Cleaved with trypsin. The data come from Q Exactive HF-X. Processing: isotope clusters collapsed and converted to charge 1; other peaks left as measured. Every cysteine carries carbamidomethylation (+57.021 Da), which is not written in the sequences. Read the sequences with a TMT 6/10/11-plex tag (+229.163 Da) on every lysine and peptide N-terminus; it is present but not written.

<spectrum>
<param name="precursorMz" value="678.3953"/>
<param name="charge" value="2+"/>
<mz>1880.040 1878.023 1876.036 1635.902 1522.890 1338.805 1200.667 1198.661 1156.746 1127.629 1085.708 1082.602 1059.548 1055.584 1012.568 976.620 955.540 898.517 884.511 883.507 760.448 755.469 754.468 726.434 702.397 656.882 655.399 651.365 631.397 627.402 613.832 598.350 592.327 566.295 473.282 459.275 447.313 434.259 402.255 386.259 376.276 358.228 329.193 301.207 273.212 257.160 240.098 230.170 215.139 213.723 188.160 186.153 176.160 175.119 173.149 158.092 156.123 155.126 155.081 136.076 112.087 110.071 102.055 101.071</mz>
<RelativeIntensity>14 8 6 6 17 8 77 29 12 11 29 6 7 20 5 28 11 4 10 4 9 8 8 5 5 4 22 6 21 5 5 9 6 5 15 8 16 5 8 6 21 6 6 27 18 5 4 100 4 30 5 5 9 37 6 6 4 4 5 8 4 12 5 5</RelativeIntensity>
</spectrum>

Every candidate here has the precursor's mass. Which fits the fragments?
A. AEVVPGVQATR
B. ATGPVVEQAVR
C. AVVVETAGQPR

B, that is, ATGPVVEQAVR. In terms of matched b and y ions, the counts are 3 for A, 10 for B and 3 for C.

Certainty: 0.99
Fragment annotation: imm. Q at 101.071 | imm. E at 102.055 | imm. R-NH3 at 112.087 | y1-NH3 at 158.092 | y1 at 175.119 | cleaved tag at 230.170 | y2-NH3 at 257.160 | a1 at 273.212 | b1 at 301.207 | b2 at 402.255 | b3 at 459.275 | y4 at 473.282 | a5 at 627.402 | b5 at 655.399 | b6 at 754.468 | b7 at 883.507 | y10 at 1055.584 | b9 at 1082.602